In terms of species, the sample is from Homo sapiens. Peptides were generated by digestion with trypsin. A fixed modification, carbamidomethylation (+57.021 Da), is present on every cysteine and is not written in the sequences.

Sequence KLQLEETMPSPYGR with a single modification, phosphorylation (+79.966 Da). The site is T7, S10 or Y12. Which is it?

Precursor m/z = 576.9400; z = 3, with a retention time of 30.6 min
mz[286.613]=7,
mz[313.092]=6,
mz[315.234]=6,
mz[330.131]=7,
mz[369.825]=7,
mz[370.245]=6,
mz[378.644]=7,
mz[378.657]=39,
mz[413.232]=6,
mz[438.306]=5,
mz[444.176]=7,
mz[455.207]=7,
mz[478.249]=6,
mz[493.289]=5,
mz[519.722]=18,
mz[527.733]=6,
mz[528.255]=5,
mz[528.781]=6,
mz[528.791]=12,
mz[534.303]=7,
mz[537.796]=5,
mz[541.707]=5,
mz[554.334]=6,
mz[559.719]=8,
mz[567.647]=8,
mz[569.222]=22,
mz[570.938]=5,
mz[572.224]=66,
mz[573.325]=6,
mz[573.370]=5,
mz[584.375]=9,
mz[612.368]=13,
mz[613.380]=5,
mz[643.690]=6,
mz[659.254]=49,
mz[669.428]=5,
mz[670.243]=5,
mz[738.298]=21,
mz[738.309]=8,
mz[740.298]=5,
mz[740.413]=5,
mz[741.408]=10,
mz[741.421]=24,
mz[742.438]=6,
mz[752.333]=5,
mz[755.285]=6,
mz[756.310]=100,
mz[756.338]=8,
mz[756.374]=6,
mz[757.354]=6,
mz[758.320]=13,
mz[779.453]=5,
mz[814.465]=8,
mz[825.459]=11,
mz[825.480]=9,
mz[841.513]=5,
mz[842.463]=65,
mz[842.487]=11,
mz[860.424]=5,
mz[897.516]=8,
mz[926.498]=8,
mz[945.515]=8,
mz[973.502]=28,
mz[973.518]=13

Placement on Y12 fits y4(2+) at 286.613 and y4 at 572.224; placement on S10 does not. y4 at 572.224, y6 at 756.310 and b7 at 842.463 can be explained by Y12 but not by T7. Localized to Y12: KLQLEETMPSPY[+79.9663]GR.

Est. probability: 0.99
Labelled peaks:
756.310	y6
572.224	y4
842.463	b7
659.254	y5
378.657	y6(2+)
973.502	b8
738.298	y6-H2O
612.368	b5
741.408	b6
584.375	a5
814.465	a7
444.176	y7(2+)
330.131	y5(2+)
286.613	y4(2+)
370.245	b3
478.249	b8-H2O(2+)
570.938	prec-H2O(3+)